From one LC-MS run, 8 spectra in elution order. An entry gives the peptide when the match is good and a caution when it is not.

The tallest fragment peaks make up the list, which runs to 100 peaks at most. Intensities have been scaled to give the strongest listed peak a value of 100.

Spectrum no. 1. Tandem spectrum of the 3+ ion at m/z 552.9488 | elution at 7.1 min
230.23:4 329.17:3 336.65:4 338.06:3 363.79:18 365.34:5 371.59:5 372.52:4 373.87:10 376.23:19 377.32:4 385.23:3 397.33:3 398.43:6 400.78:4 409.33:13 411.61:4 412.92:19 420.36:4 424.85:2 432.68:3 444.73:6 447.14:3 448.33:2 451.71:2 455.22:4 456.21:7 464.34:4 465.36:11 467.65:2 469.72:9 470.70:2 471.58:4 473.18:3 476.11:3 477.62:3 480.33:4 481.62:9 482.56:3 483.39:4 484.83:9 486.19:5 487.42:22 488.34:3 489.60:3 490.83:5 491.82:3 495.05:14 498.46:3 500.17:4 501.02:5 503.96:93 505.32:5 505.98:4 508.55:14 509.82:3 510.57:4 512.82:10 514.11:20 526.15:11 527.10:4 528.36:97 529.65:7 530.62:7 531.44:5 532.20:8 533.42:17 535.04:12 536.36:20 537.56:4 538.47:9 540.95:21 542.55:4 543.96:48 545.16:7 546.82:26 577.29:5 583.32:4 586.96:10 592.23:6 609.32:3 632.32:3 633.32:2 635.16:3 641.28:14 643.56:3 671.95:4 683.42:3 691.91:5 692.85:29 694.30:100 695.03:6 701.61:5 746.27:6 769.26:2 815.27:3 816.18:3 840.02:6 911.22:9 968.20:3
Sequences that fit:
* [+229.1629]-STS[+79.9663]PSAAGGQQK[+229.1629] (45%)
* [+229.1629]-S[+79.9663]TSPSAAGGQQK[+229.1629] (30%)
* [+229.1629]-ST[+79.9663]SPSAAGGQQK[+229.1629] (15%)
* [+229.1629]-STSPS[+79.9663]AAGGQQK[+229.1629] (5%)
The fragments leave the site open.
Annotated peaks (top candidate): 373.87: y5++; 376.23: y1; 377.32: y1 isotope; 409.33: y6++; 484.83: b8++; 487.42: y2-NH3 or b3-H3PO4; 503.96: y2 or b9-H2O++; 528.36: b10-H3PO4++; 641.28: b11++; 769.26: b5; 911.22: b7

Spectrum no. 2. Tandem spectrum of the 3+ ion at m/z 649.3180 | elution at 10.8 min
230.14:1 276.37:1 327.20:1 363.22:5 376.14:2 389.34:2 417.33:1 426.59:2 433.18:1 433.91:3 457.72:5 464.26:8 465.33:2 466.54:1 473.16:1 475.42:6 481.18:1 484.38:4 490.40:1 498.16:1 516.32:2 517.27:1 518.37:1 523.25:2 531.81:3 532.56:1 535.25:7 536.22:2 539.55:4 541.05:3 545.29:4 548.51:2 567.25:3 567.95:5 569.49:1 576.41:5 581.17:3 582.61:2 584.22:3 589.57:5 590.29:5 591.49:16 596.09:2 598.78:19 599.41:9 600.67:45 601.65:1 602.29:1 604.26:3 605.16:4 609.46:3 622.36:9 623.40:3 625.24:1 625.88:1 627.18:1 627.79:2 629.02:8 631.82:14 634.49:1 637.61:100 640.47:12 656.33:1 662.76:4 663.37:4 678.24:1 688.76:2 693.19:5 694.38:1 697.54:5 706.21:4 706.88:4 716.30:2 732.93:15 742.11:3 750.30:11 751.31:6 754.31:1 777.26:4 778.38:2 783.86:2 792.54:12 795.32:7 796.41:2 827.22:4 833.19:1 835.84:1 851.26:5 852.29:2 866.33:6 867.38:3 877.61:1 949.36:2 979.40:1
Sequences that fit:
* [+229.1629]-TS[+79.9663]PTVATQTGASATSTR (85%)
* [+229.1629]-T[+79.9663]SPTVATQTGASATSTR (10%)
The fragments leave the site open.
Annotated peaks (top candidate): 363.22: y3; 464.26: y4; 465.33: y4 isotope; 535.25: y5; 536.22: y5 isotope; 576.41: y12++; 598.78: b9++; 604.26: y6-H2O; 622.36: y6; 623.40: y6 isotope; 732.93: b13-H2O++; 750.30: y8; 751.31: y8 isotope; 792.54: b14++; 795.32: b5; 796.41: b5 isotope; 851.26: y9; 852.29: y9 isotope; 866.33: b6; 867.38: b6 isotope

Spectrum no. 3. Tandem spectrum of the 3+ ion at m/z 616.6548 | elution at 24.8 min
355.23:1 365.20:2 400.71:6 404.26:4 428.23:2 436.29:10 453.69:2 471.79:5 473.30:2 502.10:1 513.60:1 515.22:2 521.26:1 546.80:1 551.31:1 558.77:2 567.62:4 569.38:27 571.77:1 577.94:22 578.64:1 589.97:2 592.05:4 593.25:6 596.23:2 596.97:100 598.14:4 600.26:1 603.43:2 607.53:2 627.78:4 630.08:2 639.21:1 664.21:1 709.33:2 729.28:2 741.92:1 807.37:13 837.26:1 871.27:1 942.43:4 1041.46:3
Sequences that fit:
* [+229.1629]-ELQEAAAVPTT[+79.9663]PRR (75%)
* [+229.1629]-ELQEAAAVPT[+79.9663]TPRR (15%)
The fragments leave the site open.
Annotated peaks (top candidate): 400.71: b5++; 404.26: y6++; 436.29: b6++; 471.79: b7++; 569.38: b9++; 807.37: y6; 942.43: b7; 1041.46: b8

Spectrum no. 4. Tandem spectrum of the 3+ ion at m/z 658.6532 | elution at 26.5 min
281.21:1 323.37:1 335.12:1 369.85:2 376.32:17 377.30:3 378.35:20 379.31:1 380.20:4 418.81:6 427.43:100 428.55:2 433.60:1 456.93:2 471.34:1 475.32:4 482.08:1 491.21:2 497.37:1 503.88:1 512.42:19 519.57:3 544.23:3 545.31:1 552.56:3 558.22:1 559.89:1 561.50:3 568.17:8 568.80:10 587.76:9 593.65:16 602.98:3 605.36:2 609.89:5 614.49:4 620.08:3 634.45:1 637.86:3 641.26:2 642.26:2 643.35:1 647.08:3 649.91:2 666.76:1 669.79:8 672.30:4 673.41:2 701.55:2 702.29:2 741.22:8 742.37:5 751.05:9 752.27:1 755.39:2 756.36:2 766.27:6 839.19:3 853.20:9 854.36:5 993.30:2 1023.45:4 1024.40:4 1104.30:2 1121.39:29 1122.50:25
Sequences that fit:
* [+229.1629]-LGASNS[+79.9663]PGQPNS[+79.9663]VK[+229.1629] (98%)
Annotated peaks: 376.32: y1; 377.30: y1 isotope; 378.35: y5-H3PO4++; 427.43: y5++; 475.32: y2; 491.21: y6++; 512.42: b9-H3PO4++; 544.23: y3-H3PO4; 545.31: y3-H3PO4 isotope; 568.17: y8++; 602.98: y9-H3PO4++; 609.89: b10++; 672.30: b5; 673.41: b5 isotope; 751.05: b13-H3PO4++; 755.39: y5-H3PO4; 839.19: b6; 853.20: y5; 854.36: y5 isotope; 1023.45: b9-H3PO4; 1121.39: b9; 1122.50: b9 isotope

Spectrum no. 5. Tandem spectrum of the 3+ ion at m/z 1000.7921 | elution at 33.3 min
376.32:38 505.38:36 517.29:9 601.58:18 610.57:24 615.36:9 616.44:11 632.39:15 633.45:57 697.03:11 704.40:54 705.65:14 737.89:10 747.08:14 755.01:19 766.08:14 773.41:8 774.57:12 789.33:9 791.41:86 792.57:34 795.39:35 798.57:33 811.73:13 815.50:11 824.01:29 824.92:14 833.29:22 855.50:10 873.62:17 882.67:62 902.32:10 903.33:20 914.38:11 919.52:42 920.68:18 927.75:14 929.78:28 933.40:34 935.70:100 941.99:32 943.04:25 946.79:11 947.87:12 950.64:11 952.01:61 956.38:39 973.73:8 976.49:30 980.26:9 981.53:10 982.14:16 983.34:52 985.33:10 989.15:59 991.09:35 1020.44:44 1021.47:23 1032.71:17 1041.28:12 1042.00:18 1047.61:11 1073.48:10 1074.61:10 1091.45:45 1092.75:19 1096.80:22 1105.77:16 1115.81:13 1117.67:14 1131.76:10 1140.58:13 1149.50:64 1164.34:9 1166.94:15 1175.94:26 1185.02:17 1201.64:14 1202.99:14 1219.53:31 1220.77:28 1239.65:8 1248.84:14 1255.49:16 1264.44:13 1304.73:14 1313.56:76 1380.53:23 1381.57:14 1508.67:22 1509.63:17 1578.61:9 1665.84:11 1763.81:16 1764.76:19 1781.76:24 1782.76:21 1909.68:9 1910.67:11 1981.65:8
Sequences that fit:
* [+229.1629]-SSLDYSS[+79.9663]DSEQSSVQATQSAQEK[+229.1629] (55%)
* [+229.1629]-SSLDYS[+79.9663]SDSEQSSVQATQSAQEK[+229.1629] (25%)
* [+229.1629]-SSLDYSSDS[+79.9663]EQSSVQATQSAQEK[+229.1629] (15%)
The fragments leave the site open.
Annotated peaks (top candidate): 376.32: y1; 505.38: y2; 517.29: b3; 610.57: y9++; 632.39: b4; 633.45: y3; 704.40: y4; 747.08: y12++; 755.01: b11++; 773.41: y5-H2O; 789.33: b12-H2O++; 791.41: y5; 792.57: y5 isotope; 795.39: b5; 798.57: b12++; 882.67: b6 or b14-H2O++; 919.52: y6; 920.68: y6 isotope; 941.99: b16-H3PO4++; 976.49: y16++; 982.14: b16-H2O++; 991.09: b16++; 1020.44: y7; 1021.47: y7 isotope; 1073.48: y8-H2O; 1074.61: y8-NH3; 1091.45: y8; 1105.77: b18++; 1164.34: b8; 1201.64: y9-H2O; 1219.53: y9; 1239.65: b21-H2O++; 1248.84: b21++; 1380.53: b10; 1381.57: b10 isotope; 1508.67: b11; 1509.63: b11 isotope; 1781.76: b14; 1782.76: b14 isotope; 1909.68: b15; 1910.67: b15 isotope

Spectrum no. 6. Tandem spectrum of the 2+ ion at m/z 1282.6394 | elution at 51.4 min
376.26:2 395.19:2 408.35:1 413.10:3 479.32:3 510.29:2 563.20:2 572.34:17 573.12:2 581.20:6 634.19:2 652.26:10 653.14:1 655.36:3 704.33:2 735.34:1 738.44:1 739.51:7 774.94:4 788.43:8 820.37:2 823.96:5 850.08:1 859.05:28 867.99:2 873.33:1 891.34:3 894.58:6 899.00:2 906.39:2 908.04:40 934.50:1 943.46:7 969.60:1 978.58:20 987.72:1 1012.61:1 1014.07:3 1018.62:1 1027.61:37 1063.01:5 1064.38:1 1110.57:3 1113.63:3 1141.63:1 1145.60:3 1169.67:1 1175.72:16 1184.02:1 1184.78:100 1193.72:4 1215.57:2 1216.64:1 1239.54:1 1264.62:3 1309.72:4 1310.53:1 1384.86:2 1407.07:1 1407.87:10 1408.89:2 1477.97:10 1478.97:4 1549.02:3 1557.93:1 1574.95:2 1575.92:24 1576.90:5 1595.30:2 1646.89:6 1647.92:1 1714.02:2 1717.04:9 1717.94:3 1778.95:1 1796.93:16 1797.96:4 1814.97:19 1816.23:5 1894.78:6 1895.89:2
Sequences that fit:
* [+42.0106]-S[+79.9663]ETAPAAPAAPAPAEK[+229.1629]T[+79.9663]PVK[+229.1629] (85%)
* [+42.0106]-SET[+79.9663]APAAPAAPAPAEK[+229.1629]T[+79.9663]PVK[+229.1629] (15%)
The fragments leave the site open.
Annotated peaks (top candidate): 376.26: y1; 413.10: b4-H3PO4; 510.29: b5-H3PO4; 572.34: y3; 581.20: b6-H3PO4; 652.26: b7-H3PO4; 653.14: b7-H3PO4 isotope; 655.36: y4-H3PO4; 739.51: y10-H3PO4++; 774.94: y11-H3PO4++; 788.43: y10++; 820.37: b9-H3PO4; 823.96: y11++; 859.05: y13-H3PO4++; 891.34: b10-H3PO4; 894.58: y14-H3PO4++; 906.39: b16++; 908.04: y13++; 943.46: y14++; 978.58: y16-H3PO4++; 1012.61: y5-H3PO4; 1014.07: y17-H3PO4++; 1027.61: y16++; 1063.01: y17++; 1110.57: y5; 1113.63: y18++; 1141.63: y6-H3PO4; 1309.72: y8-H3PO4; 1310.53: y8-H3PO4 isotope; 1407.87: y8; 1408.89: y8 isotope; 1477.97: y10-H3PO4; 1478.97: y10-H3PO4 isotope; 1549.02: y11-H3PO4; 1575.92: y10; 1576.90: y10 isotope; 1646.89: y11; 1647.92: y11 isotope; 1717.04: y13-H3PO4; 1796.93: y13-H2O; 1814.97: y13; 1894.78: b17-H3PO4; 1895.89: b17-H3PO4 isotope

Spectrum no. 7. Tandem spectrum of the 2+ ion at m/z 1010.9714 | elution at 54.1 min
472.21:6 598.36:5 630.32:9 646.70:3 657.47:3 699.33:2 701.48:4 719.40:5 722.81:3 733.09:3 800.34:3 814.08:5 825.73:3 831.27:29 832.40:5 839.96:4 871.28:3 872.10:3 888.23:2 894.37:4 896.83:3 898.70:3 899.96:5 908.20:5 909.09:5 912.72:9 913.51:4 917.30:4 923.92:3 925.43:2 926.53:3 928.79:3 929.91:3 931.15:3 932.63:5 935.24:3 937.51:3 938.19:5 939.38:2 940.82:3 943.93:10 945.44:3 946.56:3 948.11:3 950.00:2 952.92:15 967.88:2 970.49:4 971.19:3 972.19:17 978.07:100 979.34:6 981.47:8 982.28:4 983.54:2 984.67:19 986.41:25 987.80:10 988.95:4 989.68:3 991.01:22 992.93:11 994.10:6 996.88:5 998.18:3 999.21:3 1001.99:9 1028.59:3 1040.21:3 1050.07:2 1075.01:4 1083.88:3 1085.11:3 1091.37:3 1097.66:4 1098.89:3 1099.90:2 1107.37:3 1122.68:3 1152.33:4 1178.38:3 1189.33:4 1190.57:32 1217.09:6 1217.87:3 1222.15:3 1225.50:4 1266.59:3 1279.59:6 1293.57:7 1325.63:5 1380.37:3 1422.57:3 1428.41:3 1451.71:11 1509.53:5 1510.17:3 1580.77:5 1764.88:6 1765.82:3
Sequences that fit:
* [+229.1629]-IASEASFSSSEGS[+79.9663]PLSR (85%)
* [+229.1629]-IASEASFSS[+79.9663]SEGSPLSR (10%)
The fragments leave the site open.
Annotated peaks (top candidate): 472.21: y4; 598.36: y6-H3PO4; 630.32: b4; 701.48: b5; 894.37: y8-H2O; 981.47: y9-H2O; 1001.99: precursor-H2O++; 1293.57: y13-H3PO4; 1325.63: b11; 1422.57: y14-H3PO4; 1451.71: b13-H3PO4; 1509.53: y15-H3PO4; 1580.77: y16-H3PO4

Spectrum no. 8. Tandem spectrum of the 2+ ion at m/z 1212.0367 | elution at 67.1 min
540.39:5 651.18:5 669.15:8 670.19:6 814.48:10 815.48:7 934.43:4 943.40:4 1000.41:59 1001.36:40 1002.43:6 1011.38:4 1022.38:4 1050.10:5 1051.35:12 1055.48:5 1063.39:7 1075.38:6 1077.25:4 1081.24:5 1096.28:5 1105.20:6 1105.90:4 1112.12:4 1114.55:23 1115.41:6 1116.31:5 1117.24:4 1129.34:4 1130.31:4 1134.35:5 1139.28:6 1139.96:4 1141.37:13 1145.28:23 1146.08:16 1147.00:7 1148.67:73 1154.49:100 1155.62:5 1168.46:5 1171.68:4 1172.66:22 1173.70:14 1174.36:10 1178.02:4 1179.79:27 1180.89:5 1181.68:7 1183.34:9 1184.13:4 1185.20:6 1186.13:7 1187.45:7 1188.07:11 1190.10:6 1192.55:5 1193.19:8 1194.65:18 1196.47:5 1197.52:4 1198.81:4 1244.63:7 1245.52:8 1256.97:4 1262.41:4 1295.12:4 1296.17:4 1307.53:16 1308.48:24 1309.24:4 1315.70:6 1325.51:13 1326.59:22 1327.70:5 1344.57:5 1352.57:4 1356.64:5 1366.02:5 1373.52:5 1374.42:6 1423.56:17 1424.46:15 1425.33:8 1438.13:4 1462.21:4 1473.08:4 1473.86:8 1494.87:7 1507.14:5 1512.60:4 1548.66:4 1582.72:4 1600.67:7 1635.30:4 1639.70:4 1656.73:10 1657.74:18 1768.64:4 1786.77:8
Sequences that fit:
* [+229.1629]-GPSS[+79.9663]EGPEEEDGEGFSFK[+229.1629] (45%)
* [+229.1629]-GPS[+79.9663]SEGPEEEDGEGFSFK[+229.1629] (45%)
The fragments leave the site open.
Annotated peaks (top candidate): 540.39: b4-H3PO4; 814.48: y5; 1000.41: y7; 1001.36: y7 isotope; 1022.38: a8; 1244.63: y9; 1308.48: b10; 1325.51: b11-H3PO4; 1356.64: y10-NH3; 1423.56: b11; 1424.46: b11 isotope; 1582.72: y12-NH3; 1639.70: y13-NH3; 1656.73: y13

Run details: Species of origin: Homo sapiens. Digested with trypsin. For these measurements the instrument was Orbitrap Fusion Lumos and fragmentation was done by CID. Low-resolution MS/MS; allow 0.5 m/z on fragment masses.